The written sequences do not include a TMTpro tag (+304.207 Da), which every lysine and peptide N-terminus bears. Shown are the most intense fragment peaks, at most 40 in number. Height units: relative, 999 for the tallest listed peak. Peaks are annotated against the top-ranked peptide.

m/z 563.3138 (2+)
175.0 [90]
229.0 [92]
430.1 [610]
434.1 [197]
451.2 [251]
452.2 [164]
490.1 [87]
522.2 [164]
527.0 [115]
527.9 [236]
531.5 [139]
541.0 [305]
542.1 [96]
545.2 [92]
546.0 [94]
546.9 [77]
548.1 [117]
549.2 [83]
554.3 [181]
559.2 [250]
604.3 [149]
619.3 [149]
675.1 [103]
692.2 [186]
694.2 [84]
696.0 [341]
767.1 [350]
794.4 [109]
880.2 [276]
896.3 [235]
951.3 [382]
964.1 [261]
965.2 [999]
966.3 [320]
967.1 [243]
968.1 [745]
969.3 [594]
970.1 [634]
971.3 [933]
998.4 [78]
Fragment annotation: 175.0 (y1+), 229.0 (y2-NH3+), 430.1 (y4+), 452.2 (b1+), 554.3 (precursor-H2O++), 559.2 (y5+), 696.0 (b3+), 767.1 (b4+), 880.2 (b5+), 951.3 (b6+)
Putative peptide: FDEAIAR
Probability: 0.98
Mods: only the fixed ones; Calculated monoisotopic mass: 1124.6151 Da; Mass error: -1.8 ppm; Matched intensity: 26%; Cleavages seen: 6 of 6; Neutral mass: 1124.613 Da; Residues whose order the peaks leave open: none

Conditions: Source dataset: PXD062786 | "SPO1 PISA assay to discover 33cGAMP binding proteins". Source species: Bacillus phage SPO1. Protein digestion was performed with trypsin. Acquisition: CID on Orbitrap Eclipse. MS2 resolution: low (0.5 m/z tolerance).